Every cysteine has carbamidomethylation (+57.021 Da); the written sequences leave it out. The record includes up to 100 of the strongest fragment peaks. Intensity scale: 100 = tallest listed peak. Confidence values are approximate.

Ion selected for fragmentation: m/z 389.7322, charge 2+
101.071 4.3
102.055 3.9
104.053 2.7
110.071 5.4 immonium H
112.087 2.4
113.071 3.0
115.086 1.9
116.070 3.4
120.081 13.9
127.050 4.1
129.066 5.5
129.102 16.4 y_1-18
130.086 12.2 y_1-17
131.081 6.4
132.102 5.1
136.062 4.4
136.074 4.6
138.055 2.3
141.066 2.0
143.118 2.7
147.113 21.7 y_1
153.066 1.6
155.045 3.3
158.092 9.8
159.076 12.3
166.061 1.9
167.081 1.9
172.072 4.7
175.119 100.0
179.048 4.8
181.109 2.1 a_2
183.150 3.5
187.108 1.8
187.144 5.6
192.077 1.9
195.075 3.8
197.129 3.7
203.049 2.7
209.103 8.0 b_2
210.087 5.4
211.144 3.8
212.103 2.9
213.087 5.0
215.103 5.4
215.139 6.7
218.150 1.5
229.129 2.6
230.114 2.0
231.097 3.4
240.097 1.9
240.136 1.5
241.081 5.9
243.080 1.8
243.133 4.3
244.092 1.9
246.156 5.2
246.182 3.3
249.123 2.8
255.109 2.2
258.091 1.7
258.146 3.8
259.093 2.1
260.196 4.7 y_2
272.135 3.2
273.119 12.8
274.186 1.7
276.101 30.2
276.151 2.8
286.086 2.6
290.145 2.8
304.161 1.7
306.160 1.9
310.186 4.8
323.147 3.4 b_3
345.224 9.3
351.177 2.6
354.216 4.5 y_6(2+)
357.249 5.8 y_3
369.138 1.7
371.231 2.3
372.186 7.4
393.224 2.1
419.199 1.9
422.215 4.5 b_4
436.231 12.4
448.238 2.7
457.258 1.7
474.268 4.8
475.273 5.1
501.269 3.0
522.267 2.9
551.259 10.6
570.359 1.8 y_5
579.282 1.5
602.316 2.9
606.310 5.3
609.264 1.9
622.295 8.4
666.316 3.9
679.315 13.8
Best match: AHNVPLK
ID confidence: 0.90
Modifications: none
Elemental formula: C35H59N11O9
Calculated mass: 777.4497 Da
Error: +0.2 ppm
Matched intensity: 16%
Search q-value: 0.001

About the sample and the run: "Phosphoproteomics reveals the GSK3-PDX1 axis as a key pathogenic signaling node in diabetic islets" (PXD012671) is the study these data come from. Species listed for the study: Homo sapiens and Mus musculus. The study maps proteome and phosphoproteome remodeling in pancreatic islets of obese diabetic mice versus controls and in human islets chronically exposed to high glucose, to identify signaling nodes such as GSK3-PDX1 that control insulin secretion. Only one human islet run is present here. The sample: material: pancreatic islets. Proteins were cut into peptides with trypsin. Note that the data were acquired on Q Exactive with HCD fragmentation.